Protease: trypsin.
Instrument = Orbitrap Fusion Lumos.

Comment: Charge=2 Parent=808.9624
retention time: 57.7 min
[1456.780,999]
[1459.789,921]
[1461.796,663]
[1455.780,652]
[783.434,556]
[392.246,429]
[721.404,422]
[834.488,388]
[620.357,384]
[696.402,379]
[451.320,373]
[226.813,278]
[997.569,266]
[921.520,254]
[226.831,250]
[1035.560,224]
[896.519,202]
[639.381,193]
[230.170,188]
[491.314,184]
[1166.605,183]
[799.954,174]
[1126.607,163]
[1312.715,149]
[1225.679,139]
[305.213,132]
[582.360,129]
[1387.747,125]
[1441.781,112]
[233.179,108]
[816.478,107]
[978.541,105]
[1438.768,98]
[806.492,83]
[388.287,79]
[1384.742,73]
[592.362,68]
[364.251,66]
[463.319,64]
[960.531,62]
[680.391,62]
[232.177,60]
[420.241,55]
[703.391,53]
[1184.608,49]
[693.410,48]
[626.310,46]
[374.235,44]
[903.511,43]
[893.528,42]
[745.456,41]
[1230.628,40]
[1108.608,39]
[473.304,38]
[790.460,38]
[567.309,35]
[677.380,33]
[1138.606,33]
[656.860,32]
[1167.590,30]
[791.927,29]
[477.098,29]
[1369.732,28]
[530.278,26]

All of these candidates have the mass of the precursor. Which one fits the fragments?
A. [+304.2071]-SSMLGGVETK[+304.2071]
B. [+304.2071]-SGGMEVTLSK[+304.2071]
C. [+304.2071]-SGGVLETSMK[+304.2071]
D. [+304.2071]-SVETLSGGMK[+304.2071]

D.

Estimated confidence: high
Annotated peaks: 451.320 y(1), 582.360 y(2), 639.381 y(3), 696.402 y(4), 783.434 y(5), 896.519 y(6), 997.569 y(7), 1126.607 y(8), 1225.679 y(9), 392.246 b(1), 491.314 b(2), 620.357 b(3), 721.404 b(4), 834.488 b(5), 921.520 b(6), 978.541 b(7), 1035.560 b(8), 1166.605 b(9), 1108.608 y(8)-H2O, 473.304 b(2)-H2O, 703.391 b(4)-H2O, 816.478 b(5)-H2O, 903.511 b(6)-H2O, 960.531 b(7)-H2O, 364.251 a(1), 463.319 a(2), 592.362 a(3), 693.410 a(4), 806.492 a(5), 893.528 a(6), 1138.606 a(9), 799.954 precursor-H2O^2, 305.213 tag ion